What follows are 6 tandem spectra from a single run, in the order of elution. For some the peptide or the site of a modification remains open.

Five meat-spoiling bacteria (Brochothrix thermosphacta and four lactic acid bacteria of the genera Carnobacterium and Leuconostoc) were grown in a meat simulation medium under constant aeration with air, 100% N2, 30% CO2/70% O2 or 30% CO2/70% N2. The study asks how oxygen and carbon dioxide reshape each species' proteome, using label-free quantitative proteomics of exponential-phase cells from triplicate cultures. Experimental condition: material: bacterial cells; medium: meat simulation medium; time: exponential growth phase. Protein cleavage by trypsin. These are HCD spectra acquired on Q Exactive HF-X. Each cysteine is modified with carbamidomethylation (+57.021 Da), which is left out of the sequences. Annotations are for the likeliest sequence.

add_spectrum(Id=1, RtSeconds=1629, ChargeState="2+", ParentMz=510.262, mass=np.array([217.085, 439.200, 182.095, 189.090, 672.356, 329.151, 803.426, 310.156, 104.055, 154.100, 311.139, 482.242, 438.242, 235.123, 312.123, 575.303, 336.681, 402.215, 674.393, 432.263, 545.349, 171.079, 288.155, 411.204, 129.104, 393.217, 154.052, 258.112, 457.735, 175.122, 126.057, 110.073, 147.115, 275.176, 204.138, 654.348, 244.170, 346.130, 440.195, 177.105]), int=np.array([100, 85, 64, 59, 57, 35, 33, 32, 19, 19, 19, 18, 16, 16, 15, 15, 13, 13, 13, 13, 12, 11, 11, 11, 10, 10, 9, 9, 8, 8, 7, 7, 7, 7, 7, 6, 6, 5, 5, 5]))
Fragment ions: 175.122 = y1 | 432.263 = y3 | 545.349 = y4 | 674.393 = y5 | 217.085 = b2 | 346.130 = b3 | 393.217 = y6-H2O++ | 457.735 = y7-H2O++ | 189.090 = a2
Peptide matches:
1. SEEEIKER (secure, 99%)

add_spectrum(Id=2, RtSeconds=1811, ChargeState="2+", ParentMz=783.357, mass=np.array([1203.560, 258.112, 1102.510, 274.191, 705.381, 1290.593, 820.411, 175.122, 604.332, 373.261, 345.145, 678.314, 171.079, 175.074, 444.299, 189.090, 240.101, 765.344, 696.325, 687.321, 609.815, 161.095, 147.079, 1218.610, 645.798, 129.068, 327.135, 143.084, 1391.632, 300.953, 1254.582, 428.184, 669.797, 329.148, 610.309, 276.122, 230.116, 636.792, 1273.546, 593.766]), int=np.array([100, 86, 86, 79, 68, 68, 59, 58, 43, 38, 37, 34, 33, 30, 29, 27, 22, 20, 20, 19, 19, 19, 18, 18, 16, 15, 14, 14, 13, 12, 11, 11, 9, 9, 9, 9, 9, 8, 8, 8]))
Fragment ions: 175.122 = y1 | 274.191 = y2 | 373.261 = y3 | 444.299 = y4 | 604.332 = y5 | 705.381 = y6 | 820.411 = y7 | 1102.510 = y10 | 1203.560 = y11 | 1290.593 = y12 | 645.798 = y12++ | 1391.632 = y13 | 696.325 = y13++ | 175.074 = b2 | 276.122 = b3 | 593.766 = y11-NH3++ | 636.792 = y12-H2O++ | 687.321 = y13-H2O++ | 258.112 = b3-H2O | 345.145 = b4-H2O | 147.079 = a2 | 161.095 = internal ST-CO | 171.079 = internal ST-H2O | 189.090 = internal ST
Peptide matches:
1. SSTSTD(-h2o)ANDTCAVVR (favoured, 80%)

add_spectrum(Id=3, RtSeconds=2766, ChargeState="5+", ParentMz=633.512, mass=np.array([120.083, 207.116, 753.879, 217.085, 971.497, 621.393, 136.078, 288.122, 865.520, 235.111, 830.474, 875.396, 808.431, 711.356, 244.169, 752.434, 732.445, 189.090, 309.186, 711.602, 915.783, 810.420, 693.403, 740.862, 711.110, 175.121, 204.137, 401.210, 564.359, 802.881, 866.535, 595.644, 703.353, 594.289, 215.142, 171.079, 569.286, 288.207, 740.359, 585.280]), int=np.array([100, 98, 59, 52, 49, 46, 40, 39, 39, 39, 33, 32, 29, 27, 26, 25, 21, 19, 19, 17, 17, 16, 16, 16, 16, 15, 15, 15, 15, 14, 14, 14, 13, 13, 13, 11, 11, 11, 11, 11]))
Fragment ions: 175.121 = y1 | 703.353 = y11++ | 753.879 = y12++ | 810.420 = y13++ | 235.111 = b2 | 915.783 = b24+++ | 207.116 = a2 | 120.083 = immonium F
Peptide matches:
1. SFSPNITMHVEGNEITFTRPNEDKENR selected as M+1 (outside chance, 35%)
2. SFSPN(deam)ITMHVEGNEITFTRPNEDKENR (outside chance, 10%)
3. SFSPNITMHVEGN(deam)EITFTRPNEDKENR (outside chance, 10%)
A deamidated peptide is hard to tell from a heavier isotope of the unmodified one.

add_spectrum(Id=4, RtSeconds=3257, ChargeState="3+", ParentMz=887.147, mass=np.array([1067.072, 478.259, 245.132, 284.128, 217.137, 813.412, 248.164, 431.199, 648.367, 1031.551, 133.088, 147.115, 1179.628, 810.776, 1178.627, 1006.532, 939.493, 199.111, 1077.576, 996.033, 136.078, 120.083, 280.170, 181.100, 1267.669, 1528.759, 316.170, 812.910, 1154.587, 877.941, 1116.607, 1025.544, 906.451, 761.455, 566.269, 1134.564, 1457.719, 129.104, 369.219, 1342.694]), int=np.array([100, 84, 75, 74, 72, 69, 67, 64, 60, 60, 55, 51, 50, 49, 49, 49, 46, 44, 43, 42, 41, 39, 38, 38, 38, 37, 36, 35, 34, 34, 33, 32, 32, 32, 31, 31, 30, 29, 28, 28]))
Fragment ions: 147.115 = y1 | 939.493 = y18++ | 996.033 = y19++ | 1031.551 = y20++ | 1067.072 = y21++ | 1116.607 = y22++ | 810.776 = y24+++ | 129.104 = y1-H2O
Peptide matches:
1. LDPTVAAINSVTVQVASKDDIESASK selected as M+1 (uncertain, 60%)

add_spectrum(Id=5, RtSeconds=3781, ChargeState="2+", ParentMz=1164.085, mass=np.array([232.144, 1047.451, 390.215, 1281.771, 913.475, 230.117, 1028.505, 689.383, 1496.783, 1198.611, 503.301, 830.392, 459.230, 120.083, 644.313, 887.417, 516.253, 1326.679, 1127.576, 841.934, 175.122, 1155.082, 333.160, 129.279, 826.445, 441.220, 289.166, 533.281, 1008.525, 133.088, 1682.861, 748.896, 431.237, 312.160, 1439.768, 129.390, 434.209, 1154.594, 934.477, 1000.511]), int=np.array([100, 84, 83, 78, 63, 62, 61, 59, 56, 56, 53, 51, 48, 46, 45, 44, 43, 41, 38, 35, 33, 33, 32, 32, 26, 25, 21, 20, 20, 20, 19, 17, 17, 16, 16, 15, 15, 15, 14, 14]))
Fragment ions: 175.122 = y1 | 289.166 = y2 | 390.215 = y3 | 503.301 = y4 | 689.383 = y5 | 826.445 = y6 | 913.475 = y7 | 1028.505 = y8 | 1127.576 = y9 | 1198.611 = y10 | 1326.679 = y11 | 1439.768 = y12 | 1496.783 = y13 | 748.896 = y13++ | 1682.861 = y14 | 841.934 = y14++ | 312.160 = b3-H2O | 459.230 = b4-H2O | 516.253 = b5-H2O | 1155.082 = parent-H2O++ | 120.083 = immonium F
Peptide matches:
1. EVTFGQ(-nh3)WGLQAVDSHWITNR (favoured, 75%)

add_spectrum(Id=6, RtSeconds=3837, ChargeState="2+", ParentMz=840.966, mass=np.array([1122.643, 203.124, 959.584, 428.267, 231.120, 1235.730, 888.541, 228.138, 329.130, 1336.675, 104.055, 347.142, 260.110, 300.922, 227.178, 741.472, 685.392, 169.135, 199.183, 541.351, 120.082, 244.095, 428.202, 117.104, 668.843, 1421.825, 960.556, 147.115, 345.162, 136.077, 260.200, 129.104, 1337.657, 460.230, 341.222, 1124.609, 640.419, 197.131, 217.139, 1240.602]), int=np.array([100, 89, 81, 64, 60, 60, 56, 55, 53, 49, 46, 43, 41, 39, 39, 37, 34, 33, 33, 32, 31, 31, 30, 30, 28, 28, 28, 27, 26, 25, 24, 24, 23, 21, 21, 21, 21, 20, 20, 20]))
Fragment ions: 428.267 = y4 | 541.351 = y5 | 640.419 = y6 | 741.472 = y7 | 888.541 = y8 | 959.584 = y9 | 1122.643 = y10 | 1235.730 = y11 | 1421.825 = y13 | 260.110 = b2 | 347.142 = b3 | 329.130 = b3-H2O | 428.202 = b4-H2O | 460.230 = internal CSVL | 120.082 = immonium F | 136.077 = immonium Y
Peptide matches:
1. VCSVLYAFTVLPGVR (probable, 90%)